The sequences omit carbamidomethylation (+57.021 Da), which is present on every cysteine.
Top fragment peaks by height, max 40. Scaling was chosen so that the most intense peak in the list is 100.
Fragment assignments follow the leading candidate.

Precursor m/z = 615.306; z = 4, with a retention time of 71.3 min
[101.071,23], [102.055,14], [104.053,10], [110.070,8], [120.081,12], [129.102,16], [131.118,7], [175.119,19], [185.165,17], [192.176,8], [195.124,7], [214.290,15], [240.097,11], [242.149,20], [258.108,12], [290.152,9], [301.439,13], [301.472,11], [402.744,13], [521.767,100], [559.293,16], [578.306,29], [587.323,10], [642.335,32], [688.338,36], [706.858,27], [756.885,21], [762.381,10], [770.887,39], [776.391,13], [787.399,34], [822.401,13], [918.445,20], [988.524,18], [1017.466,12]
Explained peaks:
m/z 175.12: y1
m/z 559.29: y4
m/z 688.34: y5
m/z 787.40: y6
m/z 918.45: y7
m/z 521.77: b9 2+
m/z 578.31: b10 2+
m/z 642.34: b11 2+
m/z 706.86: b12 2+
m/z 770.89: b13 2+
m/z 762.38: b13-NH3 2+
m/z 240.10: internal QE-H2O
m/z 242.15: internal LQ
m/z 258.11: internal QE
m/z 101.07: imm Q
m/z 102.06: imm E
m/z 104.05: imm M
ID: RRLDVEGSELQEQMVEQQQR (90%)
Modified residues: none | Intensity explained: 67% | Order not fixed by the main ion series: R1-E9

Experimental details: This sample is of Sus scrofa domesticus origin. The sample was digested using trypsin. Recorded with HCD fragmentation (instrument: Q Exactive HF).